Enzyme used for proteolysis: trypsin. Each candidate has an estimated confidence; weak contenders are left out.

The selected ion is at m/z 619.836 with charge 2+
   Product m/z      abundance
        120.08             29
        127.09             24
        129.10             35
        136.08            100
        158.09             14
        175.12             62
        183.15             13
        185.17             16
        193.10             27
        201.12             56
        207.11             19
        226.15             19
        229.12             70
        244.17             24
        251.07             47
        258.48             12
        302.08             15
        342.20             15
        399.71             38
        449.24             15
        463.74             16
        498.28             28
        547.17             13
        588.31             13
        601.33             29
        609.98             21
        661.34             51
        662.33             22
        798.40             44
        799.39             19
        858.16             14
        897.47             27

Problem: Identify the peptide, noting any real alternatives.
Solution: DLIVHYVSHR, probability 99%

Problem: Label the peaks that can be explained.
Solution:
* 136.08 = immonium Y
* 158.09 = y1-NH3
* 175.12 = y1
* 201.12 = a2
* 229.12 = b2
* 342.20 = b3
* 399.71 = y6++
* 449.24 = y7++
* 498.28 = y4
* 661.34 = y5
* 798.40 = y6
* 897.47 = y7